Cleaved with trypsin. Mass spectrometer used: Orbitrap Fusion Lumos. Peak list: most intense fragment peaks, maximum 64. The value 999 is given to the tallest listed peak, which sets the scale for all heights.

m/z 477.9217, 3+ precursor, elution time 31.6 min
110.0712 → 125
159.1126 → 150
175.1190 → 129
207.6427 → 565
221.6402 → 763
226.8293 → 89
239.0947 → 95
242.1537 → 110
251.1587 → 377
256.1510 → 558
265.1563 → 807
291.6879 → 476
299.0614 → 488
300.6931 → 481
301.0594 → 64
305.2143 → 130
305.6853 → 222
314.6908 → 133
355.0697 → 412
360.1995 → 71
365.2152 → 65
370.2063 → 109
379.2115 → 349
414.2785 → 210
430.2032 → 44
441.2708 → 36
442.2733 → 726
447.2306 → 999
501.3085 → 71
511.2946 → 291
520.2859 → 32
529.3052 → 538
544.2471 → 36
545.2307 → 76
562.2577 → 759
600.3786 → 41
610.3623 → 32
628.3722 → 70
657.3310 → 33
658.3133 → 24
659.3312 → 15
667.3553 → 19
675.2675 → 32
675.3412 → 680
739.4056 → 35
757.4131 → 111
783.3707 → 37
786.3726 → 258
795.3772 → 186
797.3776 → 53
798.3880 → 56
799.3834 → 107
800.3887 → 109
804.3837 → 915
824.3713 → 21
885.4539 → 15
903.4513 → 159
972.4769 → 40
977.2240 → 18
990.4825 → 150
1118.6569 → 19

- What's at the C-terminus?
  Arginine [R].

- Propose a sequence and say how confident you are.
  [+304.2071]-HSVELDSQGR
Est. probability: 0.99

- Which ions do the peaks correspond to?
  175.1190 y1 | 360.1995 y3 | 447.2306 y4 | 562.2577 y5 | 675.3412 y6 | 804.3837 y7 | 903.4513 y8 | 990.4825 y9 | 442.2733 b1 | 221.6402 b1^2 | 529.3052 b2 | 265.1563 b2^2 | 628.3722 b3 | 314.6908 b3^2 | 757.4131 b4 | 379.2115 b4^2 | 430.2032 y4-17 | 544.2471 y5-18 | 545.2307 y5-17 | 657.3310 y6-18 | 658.3133 y6-17 | 786.3726 y7-18 | 972.4769 y9-18 | 511.2946 b2-18 | 256.1510 b2-18^2 | 610.3623 b3-18 | 305.6853 b3-18^2 | 739.4056 b4-18 | 370.2063 b4-18^2 | 414.2785 a1 | 501.3085 a2 | 600.3786 a3 | 110.0712 imm(H) | 305.2143 cleaved tag